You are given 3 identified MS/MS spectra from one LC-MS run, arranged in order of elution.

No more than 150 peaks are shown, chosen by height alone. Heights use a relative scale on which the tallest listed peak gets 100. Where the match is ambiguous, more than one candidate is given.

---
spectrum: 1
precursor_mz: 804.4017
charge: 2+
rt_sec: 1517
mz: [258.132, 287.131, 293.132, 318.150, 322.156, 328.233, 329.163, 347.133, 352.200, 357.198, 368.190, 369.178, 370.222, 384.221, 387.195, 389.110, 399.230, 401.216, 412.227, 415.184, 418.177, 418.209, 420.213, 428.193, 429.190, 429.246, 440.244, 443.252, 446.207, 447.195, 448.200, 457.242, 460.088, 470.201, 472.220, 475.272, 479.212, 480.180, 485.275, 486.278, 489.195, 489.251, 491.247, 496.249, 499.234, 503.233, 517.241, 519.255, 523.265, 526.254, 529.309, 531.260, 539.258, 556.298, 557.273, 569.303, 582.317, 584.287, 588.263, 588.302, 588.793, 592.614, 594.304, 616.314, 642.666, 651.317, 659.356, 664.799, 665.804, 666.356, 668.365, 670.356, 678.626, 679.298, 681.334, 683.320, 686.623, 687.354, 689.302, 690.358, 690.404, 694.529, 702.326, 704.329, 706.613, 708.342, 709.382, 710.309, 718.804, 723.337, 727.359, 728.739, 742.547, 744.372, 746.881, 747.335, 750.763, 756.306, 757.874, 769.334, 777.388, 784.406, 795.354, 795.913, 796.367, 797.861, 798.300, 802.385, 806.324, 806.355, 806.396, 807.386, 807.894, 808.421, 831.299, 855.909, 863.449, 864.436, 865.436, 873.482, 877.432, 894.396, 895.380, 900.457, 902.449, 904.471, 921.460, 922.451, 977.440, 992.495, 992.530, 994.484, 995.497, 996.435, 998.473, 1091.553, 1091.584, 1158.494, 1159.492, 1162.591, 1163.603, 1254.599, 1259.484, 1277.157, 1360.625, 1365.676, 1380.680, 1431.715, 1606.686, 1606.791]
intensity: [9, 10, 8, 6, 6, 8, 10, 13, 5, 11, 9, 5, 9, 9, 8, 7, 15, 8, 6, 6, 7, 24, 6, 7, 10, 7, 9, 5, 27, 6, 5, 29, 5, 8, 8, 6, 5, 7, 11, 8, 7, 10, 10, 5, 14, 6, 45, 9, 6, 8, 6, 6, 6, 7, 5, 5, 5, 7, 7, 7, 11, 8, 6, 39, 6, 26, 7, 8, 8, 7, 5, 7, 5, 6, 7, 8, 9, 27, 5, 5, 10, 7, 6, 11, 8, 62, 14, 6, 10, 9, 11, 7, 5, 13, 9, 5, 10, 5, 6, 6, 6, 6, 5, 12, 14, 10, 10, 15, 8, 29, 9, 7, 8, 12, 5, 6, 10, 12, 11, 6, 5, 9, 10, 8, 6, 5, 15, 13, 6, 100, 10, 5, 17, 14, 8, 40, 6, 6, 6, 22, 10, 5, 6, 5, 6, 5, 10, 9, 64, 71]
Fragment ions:
ion	m/z
y(4)	523.27
y(5) +A	594.30
y(6) +G	651.32
y(7) +G	708.34
y(9) +GV	864.44
y(10) +G	921.46
y(11) +A	992.50
y(12) +V	1091.55
y(13) +A	1162.59
b(3) +MVS	318.15
b(5) +GA	446.21
b(6) +A	517.24
b(7) +V	616.31
b(8) +A	687.35
b(9) +G	744.37
b(11) +GV	900.46
b(5)-H2O	428.19
b(6)-H2O	499.23
a(6)	489.25
a(8)	659.36
y(9) isotope	865.44
y(13) isotope	1163.60
Possible identities:
  MVSGAAVAGGVGGANYAR, probable, 90%
Taxon: Caulobacter vibrioides

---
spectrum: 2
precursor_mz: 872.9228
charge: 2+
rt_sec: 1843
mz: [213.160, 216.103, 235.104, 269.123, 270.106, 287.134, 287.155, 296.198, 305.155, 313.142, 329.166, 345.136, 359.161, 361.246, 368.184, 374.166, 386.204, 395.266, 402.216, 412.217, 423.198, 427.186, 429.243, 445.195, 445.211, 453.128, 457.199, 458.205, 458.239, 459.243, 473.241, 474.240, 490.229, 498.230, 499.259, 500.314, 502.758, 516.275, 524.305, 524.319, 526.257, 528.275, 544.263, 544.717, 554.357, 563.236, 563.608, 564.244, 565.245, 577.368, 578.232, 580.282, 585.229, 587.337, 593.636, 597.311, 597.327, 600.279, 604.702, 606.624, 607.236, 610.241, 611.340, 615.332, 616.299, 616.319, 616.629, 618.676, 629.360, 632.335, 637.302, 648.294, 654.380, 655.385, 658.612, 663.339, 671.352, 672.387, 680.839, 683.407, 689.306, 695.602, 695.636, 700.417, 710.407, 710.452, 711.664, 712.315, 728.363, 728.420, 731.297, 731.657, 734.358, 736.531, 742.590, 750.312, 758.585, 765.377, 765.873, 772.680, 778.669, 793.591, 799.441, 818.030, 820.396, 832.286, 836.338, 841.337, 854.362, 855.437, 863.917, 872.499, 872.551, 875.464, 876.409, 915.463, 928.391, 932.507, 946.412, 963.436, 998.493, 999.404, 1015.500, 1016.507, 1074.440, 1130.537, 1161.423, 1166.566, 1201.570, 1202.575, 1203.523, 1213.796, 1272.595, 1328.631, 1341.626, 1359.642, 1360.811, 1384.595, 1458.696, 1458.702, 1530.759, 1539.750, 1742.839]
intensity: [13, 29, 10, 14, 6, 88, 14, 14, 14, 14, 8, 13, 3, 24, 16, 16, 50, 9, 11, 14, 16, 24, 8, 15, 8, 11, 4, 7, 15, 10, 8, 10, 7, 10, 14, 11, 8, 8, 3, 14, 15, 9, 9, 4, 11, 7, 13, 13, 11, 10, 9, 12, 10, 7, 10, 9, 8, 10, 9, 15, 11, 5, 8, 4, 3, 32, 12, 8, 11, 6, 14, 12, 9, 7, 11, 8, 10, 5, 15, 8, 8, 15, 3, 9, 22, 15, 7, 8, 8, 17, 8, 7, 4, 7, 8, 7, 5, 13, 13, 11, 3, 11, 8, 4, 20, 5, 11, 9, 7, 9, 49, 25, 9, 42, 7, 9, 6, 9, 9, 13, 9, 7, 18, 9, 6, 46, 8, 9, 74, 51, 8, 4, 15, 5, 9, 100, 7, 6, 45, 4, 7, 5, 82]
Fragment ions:
ion	m/z
y(3) +LTK	361.25
y(4) +Y	524.31
y(6) +QF	799.44
y(8) +TD	1015.50
y(9) +D	1130.54
y(10) +A	1201.57
y(11) +A	1272.60
y(12) +S	1359.64
y(13) +V	1458.70
y(14)++ +A	765.38
b(3) +SQA	287.13
b(4) +V	386.20
b(5) +S	473.24
b(6) +A	544.26
b(10)	946.41
b(13) +QFY	1384.60
y(8)-NH3	998.49
y(8)-H2O++	499.26
y(12)-H2O	1341.63
y(15)-H2O++	820.40
b(3)-H2O	269.12
b(3)-NH3	270.11
b(6)-H2O	526.26
b(8)-H2O	712.32
b(10)-H2O	928.39
b(12)-H2O	1203.52
a(6)	516.28
precursor-H2O++	863.92
y(14)++ isotope	765.87
y(8) isotope	1016.51
y(10) isotope	1202.58
Possible identities:
  SQAVSAADTDQFYLTK, secure, 99%
Taxon: Caulobacter vibrioides

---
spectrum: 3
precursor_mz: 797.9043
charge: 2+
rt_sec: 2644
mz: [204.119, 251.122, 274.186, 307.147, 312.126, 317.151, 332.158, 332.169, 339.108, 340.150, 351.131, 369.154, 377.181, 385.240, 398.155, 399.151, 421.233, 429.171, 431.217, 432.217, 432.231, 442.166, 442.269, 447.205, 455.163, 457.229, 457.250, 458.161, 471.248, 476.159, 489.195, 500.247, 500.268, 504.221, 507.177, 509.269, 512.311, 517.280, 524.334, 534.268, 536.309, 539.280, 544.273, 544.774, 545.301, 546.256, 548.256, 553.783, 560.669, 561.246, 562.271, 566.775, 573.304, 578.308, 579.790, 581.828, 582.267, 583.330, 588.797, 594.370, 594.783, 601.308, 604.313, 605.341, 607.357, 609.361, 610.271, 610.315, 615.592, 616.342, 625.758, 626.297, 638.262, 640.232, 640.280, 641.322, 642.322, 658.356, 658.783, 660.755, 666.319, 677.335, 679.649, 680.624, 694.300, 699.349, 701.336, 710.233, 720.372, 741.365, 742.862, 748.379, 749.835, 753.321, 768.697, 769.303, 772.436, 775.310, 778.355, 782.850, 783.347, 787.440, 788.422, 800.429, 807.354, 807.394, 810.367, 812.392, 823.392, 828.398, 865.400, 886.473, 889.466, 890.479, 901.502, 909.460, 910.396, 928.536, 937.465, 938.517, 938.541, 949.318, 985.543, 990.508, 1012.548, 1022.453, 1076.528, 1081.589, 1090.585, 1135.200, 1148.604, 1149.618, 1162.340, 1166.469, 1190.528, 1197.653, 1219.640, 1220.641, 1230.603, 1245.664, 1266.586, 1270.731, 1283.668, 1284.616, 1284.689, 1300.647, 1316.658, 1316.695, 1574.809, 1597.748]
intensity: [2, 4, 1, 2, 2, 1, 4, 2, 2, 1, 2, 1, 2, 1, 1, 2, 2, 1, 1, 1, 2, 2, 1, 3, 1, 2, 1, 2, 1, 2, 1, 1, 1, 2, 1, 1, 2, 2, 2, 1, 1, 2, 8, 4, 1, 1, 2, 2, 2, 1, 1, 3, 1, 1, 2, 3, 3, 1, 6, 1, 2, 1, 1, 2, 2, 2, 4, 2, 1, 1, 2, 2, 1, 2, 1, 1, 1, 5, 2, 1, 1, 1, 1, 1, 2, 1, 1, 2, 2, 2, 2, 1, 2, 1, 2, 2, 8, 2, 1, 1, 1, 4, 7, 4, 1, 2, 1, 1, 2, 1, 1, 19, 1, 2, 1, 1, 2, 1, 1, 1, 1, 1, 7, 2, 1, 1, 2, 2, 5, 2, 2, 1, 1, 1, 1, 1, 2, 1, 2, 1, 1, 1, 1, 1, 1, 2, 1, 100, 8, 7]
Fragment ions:
ion	m/z
y(4)	545.30
y(7) +LGG	772.44
y(8) +N	886.47
y(9) +V	985.54
y(10) +Y	1148.60
y(11) +A	1219.64
y(12) +P	1316.70
b(4)	447.21
b(5) +Y	610.27
y(6)-NH3	642.32
a(2)	251.12
internal PAY	332.16
internal YVN	377.18
internal PAYVNL	658.36
y(11) isotope	1220.64
Possible identities:
  FMPAYVNLGGLQER, probable, 90%
Taxon: Caulobacter vibrioides

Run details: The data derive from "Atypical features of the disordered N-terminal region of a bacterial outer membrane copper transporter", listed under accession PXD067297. Sample origin: Caulobacter vibrioides NA1000. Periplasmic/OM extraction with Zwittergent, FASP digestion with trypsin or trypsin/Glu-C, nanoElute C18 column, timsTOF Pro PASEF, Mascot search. The sample: strain: NA1000; medium: PYE. The peptides result from digestion with trypsin. Which instrument? timsTOF Pro.